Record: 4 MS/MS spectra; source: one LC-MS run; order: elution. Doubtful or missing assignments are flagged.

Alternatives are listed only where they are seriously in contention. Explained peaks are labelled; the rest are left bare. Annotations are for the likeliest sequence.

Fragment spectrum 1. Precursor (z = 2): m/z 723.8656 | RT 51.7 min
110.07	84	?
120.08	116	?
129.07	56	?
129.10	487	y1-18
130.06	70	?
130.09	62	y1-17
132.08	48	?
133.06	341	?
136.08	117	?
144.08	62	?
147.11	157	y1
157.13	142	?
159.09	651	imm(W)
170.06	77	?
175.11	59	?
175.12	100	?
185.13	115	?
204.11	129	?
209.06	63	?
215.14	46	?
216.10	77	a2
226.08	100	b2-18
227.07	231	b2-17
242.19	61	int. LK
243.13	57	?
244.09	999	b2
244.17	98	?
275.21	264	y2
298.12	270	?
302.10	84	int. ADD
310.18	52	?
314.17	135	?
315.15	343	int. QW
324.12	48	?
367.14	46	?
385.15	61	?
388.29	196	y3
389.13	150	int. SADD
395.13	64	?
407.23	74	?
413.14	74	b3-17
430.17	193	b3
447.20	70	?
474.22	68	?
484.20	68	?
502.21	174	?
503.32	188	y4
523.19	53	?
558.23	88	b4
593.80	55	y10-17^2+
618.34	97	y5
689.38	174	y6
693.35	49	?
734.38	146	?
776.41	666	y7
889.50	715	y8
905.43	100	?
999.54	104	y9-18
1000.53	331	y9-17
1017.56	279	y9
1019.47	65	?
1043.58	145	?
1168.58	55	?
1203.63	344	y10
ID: N(deam)QWQLSADDLKK
Est. probability: 0.65
Alternatives: NQ(deam)WQLSADDLKK - 0.30
Too few site-determining ions to place the modification firmly.

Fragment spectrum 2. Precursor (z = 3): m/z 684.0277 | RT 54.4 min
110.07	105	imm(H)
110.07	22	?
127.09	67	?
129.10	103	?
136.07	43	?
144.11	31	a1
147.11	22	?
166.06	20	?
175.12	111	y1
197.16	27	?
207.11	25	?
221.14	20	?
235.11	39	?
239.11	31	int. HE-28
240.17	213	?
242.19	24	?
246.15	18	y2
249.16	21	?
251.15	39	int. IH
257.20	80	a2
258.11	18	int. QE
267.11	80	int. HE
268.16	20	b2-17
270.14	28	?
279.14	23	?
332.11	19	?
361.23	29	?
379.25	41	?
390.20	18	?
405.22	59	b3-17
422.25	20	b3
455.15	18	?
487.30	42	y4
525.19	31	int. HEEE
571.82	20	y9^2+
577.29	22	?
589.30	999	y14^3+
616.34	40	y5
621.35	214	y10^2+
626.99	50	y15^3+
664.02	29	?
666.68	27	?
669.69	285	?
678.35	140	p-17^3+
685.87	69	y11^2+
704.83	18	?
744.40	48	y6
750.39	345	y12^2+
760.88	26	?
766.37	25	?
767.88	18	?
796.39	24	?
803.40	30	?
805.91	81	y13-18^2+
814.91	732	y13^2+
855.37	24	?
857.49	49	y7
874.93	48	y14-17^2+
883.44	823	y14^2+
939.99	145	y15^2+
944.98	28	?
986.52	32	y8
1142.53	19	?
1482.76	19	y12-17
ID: (carb)-KIHEEEVRELQEQLAR
Est. probability: 0.99

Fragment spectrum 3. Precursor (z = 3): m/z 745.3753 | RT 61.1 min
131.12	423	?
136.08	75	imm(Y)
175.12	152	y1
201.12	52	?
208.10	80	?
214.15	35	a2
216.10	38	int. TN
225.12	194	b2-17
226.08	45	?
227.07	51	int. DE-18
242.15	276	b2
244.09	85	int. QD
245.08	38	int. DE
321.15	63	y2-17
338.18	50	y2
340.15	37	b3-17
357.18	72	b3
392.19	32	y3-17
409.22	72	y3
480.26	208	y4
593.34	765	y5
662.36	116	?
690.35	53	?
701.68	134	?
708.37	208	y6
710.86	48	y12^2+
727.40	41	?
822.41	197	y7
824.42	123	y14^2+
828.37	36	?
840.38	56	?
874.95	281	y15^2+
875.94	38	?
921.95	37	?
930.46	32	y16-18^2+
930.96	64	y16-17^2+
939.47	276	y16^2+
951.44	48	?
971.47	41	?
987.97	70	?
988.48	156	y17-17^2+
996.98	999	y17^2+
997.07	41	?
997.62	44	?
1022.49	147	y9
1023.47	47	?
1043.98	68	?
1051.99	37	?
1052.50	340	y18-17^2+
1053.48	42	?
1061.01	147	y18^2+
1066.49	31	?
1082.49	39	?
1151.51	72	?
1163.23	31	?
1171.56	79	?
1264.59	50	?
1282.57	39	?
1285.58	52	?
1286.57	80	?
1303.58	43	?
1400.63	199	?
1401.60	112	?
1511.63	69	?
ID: LQDETNLRLEAENN(deam)LAAYR
Est. probability: 0.98

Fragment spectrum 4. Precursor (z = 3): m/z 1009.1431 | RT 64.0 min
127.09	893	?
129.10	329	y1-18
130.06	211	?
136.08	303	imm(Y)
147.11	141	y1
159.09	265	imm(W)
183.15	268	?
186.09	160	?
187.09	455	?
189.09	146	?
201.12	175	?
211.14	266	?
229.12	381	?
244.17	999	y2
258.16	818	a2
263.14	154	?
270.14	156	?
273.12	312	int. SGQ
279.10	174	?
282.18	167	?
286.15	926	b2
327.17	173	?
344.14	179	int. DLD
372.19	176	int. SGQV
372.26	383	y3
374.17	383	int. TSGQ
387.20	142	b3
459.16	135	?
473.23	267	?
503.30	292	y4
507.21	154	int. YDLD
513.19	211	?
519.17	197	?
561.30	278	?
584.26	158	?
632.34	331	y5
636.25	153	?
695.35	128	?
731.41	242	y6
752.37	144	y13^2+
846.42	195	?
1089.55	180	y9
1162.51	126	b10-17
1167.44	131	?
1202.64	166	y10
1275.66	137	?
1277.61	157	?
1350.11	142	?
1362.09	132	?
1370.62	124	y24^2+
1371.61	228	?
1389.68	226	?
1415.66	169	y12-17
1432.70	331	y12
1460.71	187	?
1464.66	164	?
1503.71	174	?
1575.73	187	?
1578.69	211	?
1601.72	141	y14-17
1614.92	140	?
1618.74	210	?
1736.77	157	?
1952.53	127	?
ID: VWTSGQVEEYDLDADDIN(deam)SRVEMKPK
Est. probability: 0.90

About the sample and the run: The sample was obtained from Homo sapiens. Recorded for this sample: clinical group: histologically normal; time: adult; material: spinal cord; extract: basic reversed-phase peptide fractionation; method: basic reversed-phase fractionation, LTQ Orbitrap Elite; fraction: 03. Digestion was done with trypsin. Fragmentation method: HCD.